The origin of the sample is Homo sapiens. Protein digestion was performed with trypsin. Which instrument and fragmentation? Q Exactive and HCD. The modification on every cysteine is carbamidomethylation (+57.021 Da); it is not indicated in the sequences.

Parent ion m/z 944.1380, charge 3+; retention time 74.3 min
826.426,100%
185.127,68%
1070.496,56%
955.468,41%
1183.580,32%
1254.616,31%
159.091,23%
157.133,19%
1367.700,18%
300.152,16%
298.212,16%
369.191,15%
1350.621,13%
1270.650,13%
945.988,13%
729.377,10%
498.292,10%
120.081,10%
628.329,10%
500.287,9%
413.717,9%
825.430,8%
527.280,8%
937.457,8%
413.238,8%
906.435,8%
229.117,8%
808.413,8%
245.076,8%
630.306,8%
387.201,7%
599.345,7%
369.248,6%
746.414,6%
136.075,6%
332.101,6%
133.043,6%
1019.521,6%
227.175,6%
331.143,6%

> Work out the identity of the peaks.
300.152: y2+ +DR(+10.01)
413.238: y3+ +L
527.280: y4+ +N
628.329: y5+ +T
729.377: y6+ +T
826.426: y7+ +P
413.717: y7++
955.468: y8+ +E
1070.496: y9+ +D
1183.580: y10+ +L
1254.616: y11+ +A
1367.700: y12+ +I
185.127: b2+ +LA
298.212: b3+ +L
369.248: b4+ +A
498.292: b5+ +E
746.414: b7+ +TF
906.435: b8+ +C
1019.521: b9+ +L
1350.621: b12+ +NCG
808.413: y7-H2O+
937.457: y8-H2O+
157.133: a2+
227.175: internal II
229.117: internal LD
245.076: internal DE
331.143: internal CGI
332.101: internal NCG
120.081: imm F
133.043: imm C(cam)

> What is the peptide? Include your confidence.
LALAETFCLNCGIIALDEPTTNLDR(+10.01) 0.99